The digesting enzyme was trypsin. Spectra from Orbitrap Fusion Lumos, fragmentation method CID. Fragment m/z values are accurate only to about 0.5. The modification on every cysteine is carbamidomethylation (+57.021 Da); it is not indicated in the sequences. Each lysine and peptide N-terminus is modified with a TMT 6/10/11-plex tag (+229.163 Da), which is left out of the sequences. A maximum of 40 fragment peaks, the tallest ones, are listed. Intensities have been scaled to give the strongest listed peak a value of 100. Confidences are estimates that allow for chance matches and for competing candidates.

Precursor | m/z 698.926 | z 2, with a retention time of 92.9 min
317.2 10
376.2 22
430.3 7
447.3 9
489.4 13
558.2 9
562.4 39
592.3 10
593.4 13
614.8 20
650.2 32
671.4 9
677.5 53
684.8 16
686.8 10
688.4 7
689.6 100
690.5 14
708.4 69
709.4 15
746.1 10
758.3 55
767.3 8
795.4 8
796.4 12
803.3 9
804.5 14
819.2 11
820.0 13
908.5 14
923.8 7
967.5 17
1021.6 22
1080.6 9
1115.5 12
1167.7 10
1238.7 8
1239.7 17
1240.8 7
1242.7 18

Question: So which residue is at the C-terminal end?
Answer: Lysine, i.e. K.

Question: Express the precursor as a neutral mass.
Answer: 1395.837 Da = 2 × (m/z − 1.00728).

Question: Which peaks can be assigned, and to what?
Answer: 317.2 -> b(1), 376.2 -> y(1), 430.3 -> b(2), 489.4 -> y(2), 593.4 -> b(3), 671.4 -> y(4)-H2O, 689.6 -> y(4), 690.5 -> y(4) 13C, 708.4 -> b(4), 709.4 -> b(4) 13C, 767.3 -> a(5), 795.4 -> b(5), 804.5 -> y(5), 908.5 -> b(6), 967.5 -> y(6), 1021.6 -> b(7), 1080.6 -> y(7)

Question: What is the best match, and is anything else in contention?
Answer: SLYDSLIK
How sure: very strong